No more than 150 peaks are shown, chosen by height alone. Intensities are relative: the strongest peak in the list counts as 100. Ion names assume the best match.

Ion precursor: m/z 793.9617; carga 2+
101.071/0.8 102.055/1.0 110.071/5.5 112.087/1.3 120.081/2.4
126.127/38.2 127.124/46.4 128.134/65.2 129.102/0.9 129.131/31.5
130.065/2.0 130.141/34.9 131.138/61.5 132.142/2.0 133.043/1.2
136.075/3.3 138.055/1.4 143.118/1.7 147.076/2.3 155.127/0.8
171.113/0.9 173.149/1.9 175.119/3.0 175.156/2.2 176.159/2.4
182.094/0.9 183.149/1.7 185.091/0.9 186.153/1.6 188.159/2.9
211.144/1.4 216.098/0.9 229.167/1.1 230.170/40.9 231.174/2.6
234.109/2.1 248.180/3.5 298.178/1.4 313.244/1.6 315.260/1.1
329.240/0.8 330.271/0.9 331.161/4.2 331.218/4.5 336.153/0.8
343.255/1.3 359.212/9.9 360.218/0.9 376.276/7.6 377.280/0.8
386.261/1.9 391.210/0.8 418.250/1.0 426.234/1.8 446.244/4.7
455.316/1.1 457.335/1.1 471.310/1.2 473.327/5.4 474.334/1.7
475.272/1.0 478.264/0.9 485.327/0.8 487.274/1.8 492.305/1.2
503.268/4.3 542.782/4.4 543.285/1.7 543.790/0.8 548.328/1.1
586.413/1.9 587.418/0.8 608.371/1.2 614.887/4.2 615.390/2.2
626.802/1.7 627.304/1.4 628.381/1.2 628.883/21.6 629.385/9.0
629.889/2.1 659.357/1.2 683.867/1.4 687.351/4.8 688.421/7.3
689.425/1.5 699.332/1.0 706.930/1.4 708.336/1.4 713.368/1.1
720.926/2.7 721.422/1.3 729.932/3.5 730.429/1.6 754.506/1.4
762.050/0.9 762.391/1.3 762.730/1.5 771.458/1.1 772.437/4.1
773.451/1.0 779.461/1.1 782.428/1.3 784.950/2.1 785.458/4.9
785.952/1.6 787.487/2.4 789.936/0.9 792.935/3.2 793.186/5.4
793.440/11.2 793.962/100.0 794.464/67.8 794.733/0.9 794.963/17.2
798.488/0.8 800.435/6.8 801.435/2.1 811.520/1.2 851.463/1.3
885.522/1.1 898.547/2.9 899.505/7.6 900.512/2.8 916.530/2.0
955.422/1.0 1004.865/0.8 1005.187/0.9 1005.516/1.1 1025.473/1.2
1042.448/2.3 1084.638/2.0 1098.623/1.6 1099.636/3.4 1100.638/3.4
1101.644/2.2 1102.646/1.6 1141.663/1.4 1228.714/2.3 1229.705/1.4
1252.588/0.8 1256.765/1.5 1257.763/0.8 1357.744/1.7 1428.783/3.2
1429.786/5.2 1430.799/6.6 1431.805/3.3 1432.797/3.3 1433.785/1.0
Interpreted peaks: 147.076: y1; 234.109: y2; 331.161: y3; 688.421: y4; 787.487: y5; 1228.714: y10; 359.212: b1; 446.244: b2; 503.268: b3; 687.351: b5; 800.435: b6; 899.505: b7; 1256.765: b8; 628.883: b8++; 720.926: b10++; 216.098: y2-H2O; 782.428: b6-H2O; 331.218: a1; 418.250: a2; 475.272: a3; 659.357: a5; 772.437: a6; 784.950: parent-H2O++; 793.962: parent++; 298.178: internal PSL; 754.506: internal PSLVK(+229.16); 101.071: immonium Q; 102.055: immonium E; 230.170: tag ion; 126.127: reporter ion; 127.124: reporter ion; 128.134: reporter ion; 129.131: reporter ion; 130.141: reporter ion; 131.138: reporter ion; 132.142: reporter ion isotope; 231.174: tag ion isotope; 360.218: b1 isotope; 629.385: b8++ isotope; 629.889: b8++ 2nd isotope; 689.425: y4 isotope; 721.422: b10++ isotope; 794.464: parent++ isotope; 794.963: parent++ 2nd isotope; 801.435: b6 isotope; 900.512: b7 isotope; 1257.763: b8 isotope
Proposed sequence: (+229.16)-ESGPSLVK(+229.16)PSQ [99%]
Monoisotopic mass: 1585.9081 Da; Error: +0.5 ppm; Share of listed intensity explained: 75%; Bonds covered: 9 of 10; Specificity: one end was not made by the enzyme

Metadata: Species sampled: Bos taurus. Recorded for this sample: material: serum; time: 12-24 h after calving; mixed groups: retained placenta and physiologic puerperium samples plus pooled internal standard. The protease used was trypsin. Data acquired on Q Exactive.